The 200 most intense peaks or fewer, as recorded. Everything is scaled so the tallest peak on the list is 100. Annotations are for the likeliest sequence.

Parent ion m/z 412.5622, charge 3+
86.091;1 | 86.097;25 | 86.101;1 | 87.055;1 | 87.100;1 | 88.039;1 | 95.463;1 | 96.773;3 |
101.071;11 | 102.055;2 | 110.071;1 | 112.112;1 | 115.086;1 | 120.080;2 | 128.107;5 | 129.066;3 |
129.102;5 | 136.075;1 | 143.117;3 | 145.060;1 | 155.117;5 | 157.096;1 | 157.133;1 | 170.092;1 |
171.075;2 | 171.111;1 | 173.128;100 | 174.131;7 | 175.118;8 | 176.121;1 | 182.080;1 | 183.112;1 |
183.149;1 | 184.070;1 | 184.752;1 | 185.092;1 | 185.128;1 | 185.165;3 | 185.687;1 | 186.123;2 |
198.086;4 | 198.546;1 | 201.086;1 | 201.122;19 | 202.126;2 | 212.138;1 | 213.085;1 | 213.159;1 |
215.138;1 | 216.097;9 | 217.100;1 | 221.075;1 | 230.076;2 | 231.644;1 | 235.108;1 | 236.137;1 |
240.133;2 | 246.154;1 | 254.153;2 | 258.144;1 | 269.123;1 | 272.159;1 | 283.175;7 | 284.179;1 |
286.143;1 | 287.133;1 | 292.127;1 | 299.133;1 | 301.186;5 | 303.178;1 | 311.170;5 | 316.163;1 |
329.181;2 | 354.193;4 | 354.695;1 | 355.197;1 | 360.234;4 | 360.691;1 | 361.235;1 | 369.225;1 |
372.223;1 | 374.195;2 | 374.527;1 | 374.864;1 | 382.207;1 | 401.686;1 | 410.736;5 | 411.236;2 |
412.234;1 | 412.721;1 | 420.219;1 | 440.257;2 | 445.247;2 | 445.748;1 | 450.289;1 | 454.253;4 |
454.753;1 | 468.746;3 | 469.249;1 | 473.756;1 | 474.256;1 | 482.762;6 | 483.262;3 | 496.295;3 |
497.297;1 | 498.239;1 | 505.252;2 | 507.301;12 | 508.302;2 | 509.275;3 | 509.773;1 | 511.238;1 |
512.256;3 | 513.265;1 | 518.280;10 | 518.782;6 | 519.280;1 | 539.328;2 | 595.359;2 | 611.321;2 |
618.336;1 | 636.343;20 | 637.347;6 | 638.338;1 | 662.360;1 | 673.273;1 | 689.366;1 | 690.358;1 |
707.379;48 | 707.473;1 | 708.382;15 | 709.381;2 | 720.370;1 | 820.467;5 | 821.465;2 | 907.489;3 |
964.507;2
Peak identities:
175.118 y_1 +R
360.234 y_2 +K[+57.0215]
507.301 y_3 +F
254.153 y_3++
636.343 y_4 +E
707.379 y_5 +A
354.193 y_5++
820.467 y_6 +I
410.736 y_6++
907.489 y_7 +S
454.253 y_7++
482.762 y_8++ +G
518.280 y_9++ +A
201.122 b_2 +TV
272.159 b_3 +A
329.181 b_4 +G
618.336 y_4-H2O
689.366 y_5-H2O
690.358 y_5-NH3
445.247 y_7-H2O++
473.756 y_8-H2O++
509.275 y_9-H2O++
183.112 b_2-H2O
311.170 b_4-H2O
173.128 a_2
301.186 a_4
101.071 internal-AG-CO
129.066 internal-AG
143.117 internal-VA-CO
145.060 internal-GS
157.133 internal-IA-CO
171.111 internal-VA
185.128 internal-IA
198.086 internal-AGS-H2O
201.086 internal-AE
216.097 internal-AGS
240.133 internal-GSI-H2O
258.144 internal-GSI
86.097 Imm-L/I
102.055 Imm-E
120.080 Imm-F
87.100 Imm-L/I iso1
174.131 a_2 iso1
176.121 y_1 iso1
202.126 b_2 iso1
217.100 internal-AGS iso1
354.695 y_5++ iso1
355.197 y_5++ iso2
361.235 y_2 iso1
411.236 y_6++ iso1
445.748 y_7-H2O++ iso1
454.753 y_7++ iso1
474.256 y_8-H2O++ iso1
483.262 y_8++ iso1
508.302 y_3 iso1
509.773 y_9-H2O++ iso1
518.782 y_9++ iso1
519.280 y_9++ iso2
637.347 y_4 iso1
708.382 y_5 iso1
709.381 y_5 iso2
821.465 y_6 iso1
Best candidate: TVAGSIAEFK[+57.0215]R
Confidence: good, 90%
PTMs: carbamidomethylation on K10; Molecular formula: C54H90N16O17; Theoretical neutral mass: 1234.6670 Da; Precursor error: -1.8 ppm; Explained intensity: 82%; Backbone bonds with an ion: 9 of 10; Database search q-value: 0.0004; Observed mass: 1234.665 Da; Residues whose order the peaks leave open: T1-V2

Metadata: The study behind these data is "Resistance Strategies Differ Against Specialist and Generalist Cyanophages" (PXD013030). The sample: organism: Synechococcus; treatment: cyanophage infection. Cleaved with trypsin. Setup: Q Exactive, HCD.